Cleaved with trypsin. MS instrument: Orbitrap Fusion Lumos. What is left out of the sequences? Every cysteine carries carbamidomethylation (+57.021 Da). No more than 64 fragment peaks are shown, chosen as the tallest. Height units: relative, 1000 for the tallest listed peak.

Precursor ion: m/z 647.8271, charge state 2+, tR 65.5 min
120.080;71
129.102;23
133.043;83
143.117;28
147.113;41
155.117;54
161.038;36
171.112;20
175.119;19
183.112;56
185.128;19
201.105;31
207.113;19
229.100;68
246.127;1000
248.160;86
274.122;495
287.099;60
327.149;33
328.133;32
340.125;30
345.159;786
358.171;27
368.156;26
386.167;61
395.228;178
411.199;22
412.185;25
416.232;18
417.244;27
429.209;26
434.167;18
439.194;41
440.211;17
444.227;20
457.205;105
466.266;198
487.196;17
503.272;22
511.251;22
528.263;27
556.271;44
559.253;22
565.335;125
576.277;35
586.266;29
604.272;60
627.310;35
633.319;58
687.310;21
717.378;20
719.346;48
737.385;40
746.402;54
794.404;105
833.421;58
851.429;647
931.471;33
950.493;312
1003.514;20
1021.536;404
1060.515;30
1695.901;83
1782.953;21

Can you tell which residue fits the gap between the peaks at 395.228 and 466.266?
The separation is 71.038, consistent with alanine (A) at residue mass 71.037.

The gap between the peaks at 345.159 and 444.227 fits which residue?
The spacing of 99.068 matches valine (V), whose residue mass is 99.068.

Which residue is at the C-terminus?
Lysine, written K.

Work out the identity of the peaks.
y1	147.11
y2	248.16
y3	395.23
y4	466.27
y5	565.34
y7	737.39
y8	794.40
y9	851.43
y10	950.49
y11	1021.54
b2	274.12
b3	345.16
b4	444.23
y1-H2O	129.10
y9-H2O	833.42
y11-H2O	1003.51
b3-H2O	327.15
a1	133.04
a2	246.13
a4	416.23
internal AV-CO	143.12
internal AV	171.11
internal LA	185.13
internal GGGD	287.10
immonium F	120.08

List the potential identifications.
CLAVGGGDVAFTK (prob. 99%)